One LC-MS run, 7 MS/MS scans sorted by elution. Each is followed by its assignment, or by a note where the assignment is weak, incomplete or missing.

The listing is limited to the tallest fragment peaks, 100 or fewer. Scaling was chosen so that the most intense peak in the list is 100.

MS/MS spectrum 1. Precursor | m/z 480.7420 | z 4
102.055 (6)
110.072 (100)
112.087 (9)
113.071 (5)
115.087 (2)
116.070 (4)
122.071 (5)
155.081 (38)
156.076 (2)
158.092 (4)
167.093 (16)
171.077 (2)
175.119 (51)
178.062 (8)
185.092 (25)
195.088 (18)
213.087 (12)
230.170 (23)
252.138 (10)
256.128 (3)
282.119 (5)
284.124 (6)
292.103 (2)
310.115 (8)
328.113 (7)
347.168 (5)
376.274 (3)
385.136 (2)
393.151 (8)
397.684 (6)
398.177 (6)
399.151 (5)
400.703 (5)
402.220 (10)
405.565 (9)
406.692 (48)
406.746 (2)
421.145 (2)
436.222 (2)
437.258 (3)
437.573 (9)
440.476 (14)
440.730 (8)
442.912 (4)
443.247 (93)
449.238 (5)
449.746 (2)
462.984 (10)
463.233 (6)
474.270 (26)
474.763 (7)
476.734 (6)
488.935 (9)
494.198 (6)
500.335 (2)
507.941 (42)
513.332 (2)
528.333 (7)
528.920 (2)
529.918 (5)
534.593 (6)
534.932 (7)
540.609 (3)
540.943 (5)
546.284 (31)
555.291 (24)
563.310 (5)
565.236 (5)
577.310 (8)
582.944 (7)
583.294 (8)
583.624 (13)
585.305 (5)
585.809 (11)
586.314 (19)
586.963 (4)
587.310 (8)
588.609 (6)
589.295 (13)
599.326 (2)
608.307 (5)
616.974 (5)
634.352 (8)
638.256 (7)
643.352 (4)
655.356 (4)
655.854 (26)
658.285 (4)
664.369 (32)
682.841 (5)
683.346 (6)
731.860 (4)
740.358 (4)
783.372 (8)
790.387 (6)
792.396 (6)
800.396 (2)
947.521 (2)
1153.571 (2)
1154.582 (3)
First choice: none found
Measured neutral mass: 1918.939 Da

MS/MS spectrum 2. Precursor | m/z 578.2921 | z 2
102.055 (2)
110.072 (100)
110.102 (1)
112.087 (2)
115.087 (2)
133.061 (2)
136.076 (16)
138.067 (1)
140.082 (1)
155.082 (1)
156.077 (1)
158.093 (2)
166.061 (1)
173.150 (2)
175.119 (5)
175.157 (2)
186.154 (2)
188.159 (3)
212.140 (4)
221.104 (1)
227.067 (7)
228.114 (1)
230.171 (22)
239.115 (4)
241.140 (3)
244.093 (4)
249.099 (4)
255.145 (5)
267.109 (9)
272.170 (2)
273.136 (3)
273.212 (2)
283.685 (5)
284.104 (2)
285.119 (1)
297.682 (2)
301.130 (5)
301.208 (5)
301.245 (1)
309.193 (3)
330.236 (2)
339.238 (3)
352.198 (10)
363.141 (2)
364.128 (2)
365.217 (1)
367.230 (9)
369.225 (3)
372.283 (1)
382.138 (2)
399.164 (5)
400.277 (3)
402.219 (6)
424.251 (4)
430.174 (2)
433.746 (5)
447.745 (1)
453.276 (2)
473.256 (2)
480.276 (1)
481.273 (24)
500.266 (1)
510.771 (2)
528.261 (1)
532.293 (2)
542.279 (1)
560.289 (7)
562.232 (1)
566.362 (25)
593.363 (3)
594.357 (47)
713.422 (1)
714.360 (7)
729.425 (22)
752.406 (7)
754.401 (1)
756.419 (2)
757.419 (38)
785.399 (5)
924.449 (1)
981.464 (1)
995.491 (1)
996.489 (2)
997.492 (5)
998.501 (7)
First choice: none found
Measured neutral mass: 1154.570 Da
Seems to contain ions of: [TMT6plex]-GDASPGAPPR/2 at m/z 577.31, with y1 (175.12), y2 (272.17), y3 (369.23), b2 (402.22), b3 (473.26), b4 (560.29), b6 (714.36), y8 (752.41), b7 (785.40)

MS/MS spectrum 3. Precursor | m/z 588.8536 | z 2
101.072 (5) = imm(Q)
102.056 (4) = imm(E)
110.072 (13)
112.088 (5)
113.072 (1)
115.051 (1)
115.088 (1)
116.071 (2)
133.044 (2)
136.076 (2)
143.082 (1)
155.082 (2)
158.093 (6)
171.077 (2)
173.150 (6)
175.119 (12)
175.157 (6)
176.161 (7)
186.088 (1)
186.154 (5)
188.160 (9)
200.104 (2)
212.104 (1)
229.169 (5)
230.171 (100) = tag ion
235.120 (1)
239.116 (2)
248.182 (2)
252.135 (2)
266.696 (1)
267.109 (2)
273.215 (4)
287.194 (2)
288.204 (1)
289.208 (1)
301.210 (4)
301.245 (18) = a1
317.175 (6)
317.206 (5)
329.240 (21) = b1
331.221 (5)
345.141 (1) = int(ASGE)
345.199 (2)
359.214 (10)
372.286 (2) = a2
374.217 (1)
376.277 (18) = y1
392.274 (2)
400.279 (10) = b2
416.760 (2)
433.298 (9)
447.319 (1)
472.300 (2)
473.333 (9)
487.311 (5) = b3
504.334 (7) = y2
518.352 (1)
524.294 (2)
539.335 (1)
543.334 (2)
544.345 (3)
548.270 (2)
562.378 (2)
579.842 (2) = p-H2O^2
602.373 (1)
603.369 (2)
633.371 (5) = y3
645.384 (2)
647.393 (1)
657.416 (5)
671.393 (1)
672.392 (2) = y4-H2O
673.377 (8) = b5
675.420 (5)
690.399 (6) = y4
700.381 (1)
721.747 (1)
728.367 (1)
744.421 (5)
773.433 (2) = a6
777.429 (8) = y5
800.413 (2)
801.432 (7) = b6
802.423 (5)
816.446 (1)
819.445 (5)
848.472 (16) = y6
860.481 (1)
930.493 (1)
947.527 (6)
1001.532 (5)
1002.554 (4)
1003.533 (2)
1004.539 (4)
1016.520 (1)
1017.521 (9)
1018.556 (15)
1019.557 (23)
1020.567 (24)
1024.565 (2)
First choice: [TMT6plex]-VASGEQK[TMT6plex], probability 90%
Cleavages seen: 6 of 6; Measured neutral mass: 1175.693 Da

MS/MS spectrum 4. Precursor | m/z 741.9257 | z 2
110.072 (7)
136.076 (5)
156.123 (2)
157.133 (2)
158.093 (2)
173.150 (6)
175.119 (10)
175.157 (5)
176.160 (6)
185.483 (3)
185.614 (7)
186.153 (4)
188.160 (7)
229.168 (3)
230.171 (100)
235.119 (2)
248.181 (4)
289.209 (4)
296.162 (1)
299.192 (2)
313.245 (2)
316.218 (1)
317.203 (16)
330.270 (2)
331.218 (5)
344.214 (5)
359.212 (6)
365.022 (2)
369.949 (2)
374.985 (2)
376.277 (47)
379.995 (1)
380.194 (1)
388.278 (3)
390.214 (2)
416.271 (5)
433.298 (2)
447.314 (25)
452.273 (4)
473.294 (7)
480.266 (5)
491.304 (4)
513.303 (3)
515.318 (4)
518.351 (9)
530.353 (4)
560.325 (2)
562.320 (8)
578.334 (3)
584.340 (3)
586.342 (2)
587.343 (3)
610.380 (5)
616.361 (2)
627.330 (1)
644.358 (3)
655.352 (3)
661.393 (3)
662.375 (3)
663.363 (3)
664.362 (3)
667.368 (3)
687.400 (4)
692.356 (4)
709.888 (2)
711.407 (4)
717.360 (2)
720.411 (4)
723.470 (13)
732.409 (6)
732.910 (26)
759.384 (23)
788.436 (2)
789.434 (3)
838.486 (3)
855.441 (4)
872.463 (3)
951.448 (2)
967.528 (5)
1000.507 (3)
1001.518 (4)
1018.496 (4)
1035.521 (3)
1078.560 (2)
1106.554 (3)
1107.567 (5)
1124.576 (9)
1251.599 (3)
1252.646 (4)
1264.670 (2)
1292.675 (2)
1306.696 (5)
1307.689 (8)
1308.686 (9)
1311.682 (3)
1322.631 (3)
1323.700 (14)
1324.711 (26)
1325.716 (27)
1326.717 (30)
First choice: unidentified
Measured neutral mass: 1481.837 Da

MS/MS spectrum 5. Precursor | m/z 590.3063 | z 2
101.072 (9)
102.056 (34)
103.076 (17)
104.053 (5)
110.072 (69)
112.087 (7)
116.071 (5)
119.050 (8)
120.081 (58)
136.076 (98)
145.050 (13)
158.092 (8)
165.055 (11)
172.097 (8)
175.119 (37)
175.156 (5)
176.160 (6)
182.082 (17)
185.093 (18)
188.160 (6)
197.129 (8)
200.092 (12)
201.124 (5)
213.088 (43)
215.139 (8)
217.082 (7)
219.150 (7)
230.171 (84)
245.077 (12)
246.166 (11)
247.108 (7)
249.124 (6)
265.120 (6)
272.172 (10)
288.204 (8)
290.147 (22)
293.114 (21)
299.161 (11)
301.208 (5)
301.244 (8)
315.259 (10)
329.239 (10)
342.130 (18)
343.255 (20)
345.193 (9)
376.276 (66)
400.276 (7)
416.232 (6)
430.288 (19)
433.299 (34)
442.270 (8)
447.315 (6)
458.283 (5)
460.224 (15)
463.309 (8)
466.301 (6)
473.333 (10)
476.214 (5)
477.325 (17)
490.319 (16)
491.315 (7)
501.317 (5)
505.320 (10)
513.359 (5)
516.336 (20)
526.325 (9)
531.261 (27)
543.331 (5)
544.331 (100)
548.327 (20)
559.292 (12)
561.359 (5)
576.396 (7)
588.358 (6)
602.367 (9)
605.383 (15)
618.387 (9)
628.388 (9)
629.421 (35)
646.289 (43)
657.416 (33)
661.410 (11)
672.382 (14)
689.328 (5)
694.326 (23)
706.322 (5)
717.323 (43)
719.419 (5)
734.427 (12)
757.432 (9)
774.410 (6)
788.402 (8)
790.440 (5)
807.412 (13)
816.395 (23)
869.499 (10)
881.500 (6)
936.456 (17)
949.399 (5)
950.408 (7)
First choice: no peptide assigned
Measured neutral mass: 1178.598 Da

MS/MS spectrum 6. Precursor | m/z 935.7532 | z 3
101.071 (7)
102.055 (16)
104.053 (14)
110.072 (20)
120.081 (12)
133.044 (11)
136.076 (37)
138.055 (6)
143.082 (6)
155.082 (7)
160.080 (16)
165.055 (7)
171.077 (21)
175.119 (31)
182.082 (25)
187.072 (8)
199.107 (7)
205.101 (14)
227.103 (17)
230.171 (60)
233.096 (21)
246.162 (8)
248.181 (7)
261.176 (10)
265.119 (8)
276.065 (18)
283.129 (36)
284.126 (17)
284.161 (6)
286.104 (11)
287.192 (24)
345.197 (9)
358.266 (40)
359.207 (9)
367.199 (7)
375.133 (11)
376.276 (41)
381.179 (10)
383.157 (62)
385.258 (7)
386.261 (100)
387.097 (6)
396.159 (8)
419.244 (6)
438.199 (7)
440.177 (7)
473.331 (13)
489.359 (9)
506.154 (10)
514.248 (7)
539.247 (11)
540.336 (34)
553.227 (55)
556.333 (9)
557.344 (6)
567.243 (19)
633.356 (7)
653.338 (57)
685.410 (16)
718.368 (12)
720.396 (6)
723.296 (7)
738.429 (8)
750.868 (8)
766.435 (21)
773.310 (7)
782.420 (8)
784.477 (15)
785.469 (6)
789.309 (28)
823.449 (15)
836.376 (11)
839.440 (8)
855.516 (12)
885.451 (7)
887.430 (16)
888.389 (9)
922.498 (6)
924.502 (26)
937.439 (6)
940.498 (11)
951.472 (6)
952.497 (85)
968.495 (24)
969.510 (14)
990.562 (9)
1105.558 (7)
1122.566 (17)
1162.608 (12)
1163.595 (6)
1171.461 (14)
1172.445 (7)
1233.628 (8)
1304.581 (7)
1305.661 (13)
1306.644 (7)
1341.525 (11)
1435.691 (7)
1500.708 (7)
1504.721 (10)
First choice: not identified
Measured neutral mass: 2804.238 Da

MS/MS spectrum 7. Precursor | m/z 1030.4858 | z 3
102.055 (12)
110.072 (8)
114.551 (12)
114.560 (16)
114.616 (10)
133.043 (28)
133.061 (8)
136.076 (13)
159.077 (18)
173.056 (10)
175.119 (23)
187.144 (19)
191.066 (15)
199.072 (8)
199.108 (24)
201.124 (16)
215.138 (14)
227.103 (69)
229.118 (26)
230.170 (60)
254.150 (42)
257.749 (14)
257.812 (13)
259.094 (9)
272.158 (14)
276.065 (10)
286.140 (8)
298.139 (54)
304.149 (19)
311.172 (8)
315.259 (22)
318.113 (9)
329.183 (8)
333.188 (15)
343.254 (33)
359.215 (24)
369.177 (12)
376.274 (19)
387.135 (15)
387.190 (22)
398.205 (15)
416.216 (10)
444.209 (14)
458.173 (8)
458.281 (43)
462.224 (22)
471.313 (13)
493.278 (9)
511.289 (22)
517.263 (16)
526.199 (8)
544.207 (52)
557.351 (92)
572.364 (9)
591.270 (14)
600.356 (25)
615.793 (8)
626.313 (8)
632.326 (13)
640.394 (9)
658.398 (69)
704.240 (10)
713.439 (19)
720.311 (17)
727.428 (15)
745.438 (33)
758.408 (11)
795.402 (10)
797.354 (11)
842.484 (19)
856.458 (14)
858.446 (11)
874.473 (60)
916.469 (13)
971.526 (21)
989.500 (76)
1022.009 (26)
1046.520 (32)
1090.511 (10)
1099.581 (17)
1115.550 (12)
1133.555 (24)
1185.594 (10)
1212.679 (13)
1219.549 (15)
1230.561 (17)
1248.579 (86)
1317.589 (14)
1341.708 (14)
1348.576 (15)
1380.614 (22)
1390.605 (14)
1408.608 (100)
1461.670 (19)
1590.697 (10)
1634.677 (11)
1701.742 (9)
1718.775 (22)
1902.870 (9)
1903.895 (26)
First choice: not identified
Measured neutral mass: 3088.436 Da

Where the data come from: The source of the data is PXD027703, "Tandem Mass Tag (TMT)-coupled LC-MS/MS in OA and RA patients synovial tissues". Organism(s): Homo sapiens. Recorded for this sample: run type: fraction series; material: synovial tissue; mixed groups: rheumatoid arthritis pools and osteoarthritis pools; extract: high pH reversed-phase peptide fraction. Peptides were generated by digestion with trypsin. The fragmentation method was HCD, and the measurements were made on Q Exactive.